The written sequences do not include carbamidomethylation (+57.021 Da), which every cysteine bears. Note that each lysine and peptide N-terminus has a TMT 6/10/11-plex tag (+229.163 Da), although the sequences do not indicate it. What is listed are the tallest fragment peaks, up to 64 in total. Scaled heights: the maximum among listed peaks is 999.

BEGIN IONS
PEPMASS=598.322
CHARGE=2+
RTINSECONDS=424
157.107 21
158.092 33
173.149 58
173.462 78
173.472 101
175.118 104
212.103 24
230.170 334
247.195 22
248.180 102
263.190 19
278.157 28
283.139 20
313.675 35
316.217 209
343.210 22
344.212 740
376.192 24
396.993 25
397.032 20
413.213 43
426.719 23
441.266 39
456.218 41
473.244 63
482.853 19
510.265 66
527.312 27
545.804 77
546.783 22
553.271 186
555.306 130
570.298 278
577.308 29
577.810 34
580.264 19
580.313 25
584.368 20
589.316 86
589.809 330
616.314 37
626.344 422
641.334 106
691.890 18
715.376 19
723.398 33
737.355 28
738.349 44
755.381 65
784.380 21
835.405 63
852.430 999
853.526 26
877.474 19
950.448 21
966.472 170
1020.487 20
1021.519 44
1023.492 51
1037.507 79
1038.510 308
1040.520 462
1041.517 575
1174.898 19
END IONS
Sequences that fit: {"NPNAPPGSGR": "99%"}
Modified residues: only the fixed ones
Elemental formula: C47[13C]4H83N16[15N]O16
Theoretical neutral mass: 1194.6308 Da
Intensity explained: 62%
Backbone bonds with an ion: 8 of 9
Protein: non-specific serine/threonine protein kinase (CTHT_0035130, G0S6P6)
Protein positions: 201-210
Taxon: Chaetomium thermophilum
Observed mass: 1194.629 Da
Stretches of unproven order: S8-G9
Identified fragments:
- 852.430: y9+
- 344.212: b1+
- 626.344: b4+
- 230.170: tag ion
- 589.809: parent-NH3++
- 570.298: y6+
- 316.217: a1+
- 553.271: y6-NH3+
- 555.306: b3+
- 641.334: y7+
- 175.118: y1+
- 589.316: parent-H2O++
- 755.381: y8+
- 835.405: y9-NH3+
- 473.244: y5+
- 1021.519: b9+
- 738.349: y8-NH3+
- 456.218: y5-NH3+
- 441.266: b2+
- 723.398: b5+
- 158.092: y1-NH3+
- 527.312: a3+
- 376.192: y4+
- 212.103: int PN
- 426.719: y9++
- 157.107: y1-H2O+
- 283.139: int PNA
- 877.474: b7+

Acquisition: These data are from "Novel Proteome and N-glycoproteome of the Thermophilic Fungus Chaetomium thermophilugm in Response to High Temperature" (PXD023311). This sample is of Thermochaetoides thermophila origin. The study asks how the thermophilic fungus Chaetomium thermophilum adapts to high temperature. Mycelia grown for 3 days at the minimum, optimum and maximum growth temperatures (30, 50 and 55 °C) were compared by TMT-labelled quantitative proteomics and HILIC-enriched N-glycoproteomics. Conditions of this sample: strain: CGMCC 3.17990; material: mycelium; medium: CCM medium; time: 3 days growth; temperature: 30, 50 and 55 °C mixed in one TMT set; fraction: 5. Protease used: trypsin. How were the spectra acquired? On Q Exactive Plus, using HCD.